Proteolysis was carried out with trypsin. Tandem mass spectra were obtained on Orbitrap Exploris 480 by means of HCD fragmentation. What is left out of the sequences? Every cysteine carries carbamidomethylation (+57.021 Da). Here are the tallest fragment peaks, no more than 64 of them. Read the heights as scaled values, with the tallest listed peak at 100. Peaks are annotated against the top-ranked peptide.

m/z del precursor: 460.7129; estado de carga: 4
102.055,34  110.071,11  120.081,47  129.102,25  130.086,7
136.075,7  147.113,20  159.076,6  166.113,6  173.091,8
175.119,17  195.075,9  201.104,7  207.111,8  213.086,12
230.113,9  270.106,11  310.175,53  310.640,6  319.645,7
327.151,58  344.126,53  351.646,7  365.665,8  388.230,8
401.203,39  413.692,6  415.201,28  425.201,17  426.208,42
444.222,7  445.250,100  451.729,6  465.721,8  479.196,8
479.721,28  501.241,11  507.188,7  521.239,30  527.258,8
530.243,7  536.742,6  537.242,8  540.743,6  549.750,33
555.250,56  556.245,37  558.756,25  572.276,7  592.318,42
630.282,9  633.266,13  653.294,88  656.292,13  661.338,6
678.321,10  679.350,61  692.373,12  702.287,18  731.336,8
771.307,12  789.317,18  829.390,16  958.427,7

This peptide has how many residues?
A total of 17 residues.

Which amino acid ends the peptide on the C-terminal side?
Lysine (K)

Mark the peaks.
{"147.113": "y1", "310.175": "y2", "425.201": "y3", "556.245": "y4", "653.294": "y5", "327.151": "y5++", "159.076": "b4+++", "633.266": "b6", "365.665": "b7++", "829.390": "b8", "415.201": "b8++", "958.427": "b9", "479.721": "b9++", "530.243": "b10++", "558.756": "b11++", "129.102": "y1-H2O", "130.086": "y1-NH3", "521.239": "b10-H2O++", "549.750": "b11-H2O++", "173.091": "a2", "230.113": "internal TGA", "344.126": "internal PMD", "507.188": "internal PMDY", "102.055": "Imm-E", "110.071": "Imm-H", "136.075": "Imm-Y"}

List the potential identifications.
AEHHTGPVETGAPMDYK [0.99]
Another precursor seems to contribute: RGPDEM[Oxidation]SFGNVR, 3+, precursor 460.88. Ions: y1 175.119, y3 388.230, b4 426.208, y4 445.250, b5 555.250, y5 592.318, y6 679.350, b6 702.287, b7 789.317